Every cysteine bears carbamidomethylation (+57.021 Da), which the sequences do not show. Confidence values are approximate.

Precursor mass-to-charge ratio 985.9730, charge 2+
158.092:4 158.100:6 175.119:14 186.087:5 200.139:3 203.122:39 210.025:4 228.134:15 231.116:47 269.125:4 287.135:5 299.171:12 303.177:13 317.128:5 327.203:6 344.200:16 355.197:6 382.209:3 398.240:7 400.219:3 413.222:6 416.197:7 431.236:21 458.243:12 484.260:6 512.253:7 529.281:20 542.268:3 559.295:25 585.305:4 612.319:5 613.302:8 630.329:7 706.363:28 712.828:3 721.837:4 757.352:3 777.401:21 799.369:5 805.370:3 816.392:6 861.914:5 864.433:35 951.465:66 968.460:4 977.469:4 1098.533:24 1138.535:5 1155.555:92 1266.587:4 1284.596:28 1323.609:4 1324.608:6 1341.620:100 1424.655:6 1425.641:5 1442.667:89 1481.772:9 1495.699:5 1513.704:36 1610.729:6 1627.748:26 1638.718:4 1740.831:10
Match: MVLNATGEGFSSAFQQQR (0.99)
Mods: none; Error: -0.1 ppm; Share of listed intensity explained: 94%; Bonds covered: 16 of 17; Source protein: Slr0280 protein (slr0280, P74396); Location: 511-528; Species: Synechocystis sp.
Fragment assignments: 175.119 y1 +R; 303.177 y2 +Q; 431.236 y3 +Q; 559.295 y4 +Q; 706.363 y5 +F; 777.401 y6 +A; 864.433 y7 +S; 951.465 y8 +S; 1098.533 y9 +F; 1155.555 y10 +G; 1284.596 y11 +E; 1341.620 y12 +G; 1442.667 y13 +T; 721.837 y13(2+); 1513.704 y14 +A; 757.352 y14(2+); 1627.748 y15 +N; 1740.831 y16 +L; 231.116 b2 +MV; 344.200 b3 +L; 458.243 b4 +N; 529.281 b5 +A; 630.329 b6 +T; 816.392 b8 +GE; 158.092 y1-NH3; 542.268 y4-NH3; 1138.535 y10-NH3; 1266.587 y11-H2O; 1323.609 y12-H2O; 1424.655 y13-H2O; 1425.641 y13-NH3; 712.828 y13-H2O(2+); 1495.699 y14-H2O; 1610.729 y15-NH3; 805.370 y15-H2O(2+); 861.914 y16-H2O(2+); 512.253 b5-NH3; 612.319 b6-H2O; 613.302 b6-NH3; 799.369 b8-NH3; 203.122 a2; 977.469 precursor-NH3(2+); 186.087 internal NA; 200.139 internal LN-CO; 228.134 internal LN; 269.125 internal NAT-H2O; 287.135 internal NAT; 299.171 internal LNA; 327.203 internal VLN; 398.240 internal VLNA; 400.219 internal LNAT; 1324.608 y12-H2O+i

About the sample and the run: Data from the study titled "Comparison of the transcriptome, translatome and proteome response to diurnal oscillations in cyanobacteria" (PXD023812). Species: Synechocystis sp. PCC 6803 substr. GT-I. Recorded for this sample: strain: PCC 6803 substrain GT-I; material: cells; medium: BG-11; setting: turbidostat photobioreactor, artificial day-night light regime, 7% CO2. Cleaved with trypsin. Fragment spectra were generated by HCD and measured on Q Exactive HF.